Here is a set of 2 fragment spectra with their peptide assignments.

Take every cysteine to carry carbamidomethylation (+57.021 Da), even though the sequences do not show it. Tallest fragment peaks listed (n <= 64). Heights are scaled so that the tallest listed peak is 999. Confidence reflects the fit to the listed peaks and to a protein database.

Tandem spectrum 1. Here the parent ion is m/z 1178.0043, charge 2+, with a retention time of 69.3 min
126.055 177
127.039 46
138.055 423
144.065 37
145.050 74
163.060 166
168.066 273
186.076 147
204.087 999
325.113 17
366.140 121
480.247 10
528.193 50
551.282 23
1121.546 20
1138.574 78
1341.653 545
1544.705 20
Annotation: y4 = 480.247 | y5 = 551.282 | oxonium HexNAc fragment = 138.055 | oxonium HexNAc fragment = 144.065 | oxonium HexNAc-2H2O = 168.066 | oxonium HexNAc-H2O = 186.076 | oxonium HexNAc = 204.087 | oxonium HexHexNAc = 366.140 | oxonium Hex2HexNAc = 528.193 | Y0 = 1138.574 | Y1 = 1341.653 | Y2 = 1544.705
Suggested sequence: SN(+1216.42)TTALAEFGK
Posterior probability: 90%
Error: +1.9 ppm | Cleavages seen: 2 of 10 | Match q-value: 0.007 | From protein: N-fatty-acyl-amino acid synthase/hydrolase PM20D1 (PM20D1, Q6GTS8) | Organism: Homo sapiens

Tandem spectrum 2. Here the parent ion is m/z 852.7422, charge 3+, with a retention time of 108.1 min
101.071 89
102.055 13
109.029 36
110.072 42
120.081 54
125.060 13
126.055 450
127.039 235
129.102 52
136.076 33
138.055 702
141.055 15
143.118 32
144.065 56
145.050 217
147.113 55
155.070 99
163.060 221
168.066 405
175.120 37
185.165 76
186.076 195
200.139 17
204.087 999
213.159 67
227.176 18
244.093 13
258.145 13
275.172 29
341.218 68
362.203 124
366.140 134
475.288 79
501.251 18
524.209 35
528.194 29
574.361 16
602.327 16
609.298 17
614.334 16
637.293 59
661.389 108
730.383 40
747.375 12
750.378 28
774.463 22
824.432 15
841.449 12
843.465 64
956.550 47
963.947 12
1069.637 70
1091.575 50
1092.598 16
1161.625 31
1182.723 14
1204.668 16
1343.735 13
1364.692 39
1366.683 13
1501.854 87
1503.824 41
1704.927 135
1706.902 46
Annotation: y1 = 147.113 | y2 = 275.172 | y3 = 362.203 | y4 = 475.288 | y5 = 574.361 | y6 = 661.389 | y7 = 774.463 | y10 = 1161.625 | b2 = 213.159 | b3 = 341.218 | b4 = 501.251 | b5 = 614.334 | b7 = 841.449 | y1-H2O = 129.102 | y2-NH3 = 258.145 | b7-NH3 = 824.432 | a2 = 185.165 | oxonium HexNAc fragment = 138.055 | oxonium HexNAc fragment = 144.065 | oxonium HexNAc-2H2O = 168.066 | oxonium HexNAc-H2O = 186.076 | oxonium HexNAc = 204.087 | oxonium HexHexNAc = 366.140 | oxonium Hex2HexNAc = 528.194 | Y0 = 1501.854 | Y1 = 1704.927 | imm Q = 101.071
Suggested sequence: VLQCLN(+1054.37)ISVLSQK
Posterior probability: 90%
Error: +0.5 ppm | Cleavages seen: 11 of 12 | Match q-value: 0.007 | From protein: Kallikrein-5 (KLK5, Q9Y337) | Organism: Homo sapiens

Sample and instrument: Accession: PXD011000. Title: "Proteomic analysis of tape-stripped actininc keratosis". Source organism: Homo sapiens. The study evaluates tape stripping of the stratum corneum as a non-invasive way to profile the skin proteome in actinic keratosis. Tape strips from lesional and normal skin of five patients were analysed by label-free LC-MS/MS, each in two technical replicate injections. Tape-stripped stratum corneum; RapiGest extraction with sonication and heating, TCEP reduction, iodoacetamide alkylation, trypsin digestion, Oasis HLB desalting; label-free LC-MS/MS on Q Exactive. Proteins were digested with trypsin. Spectra were acquired by HCD fragmentation; the instrument was Q Exactive.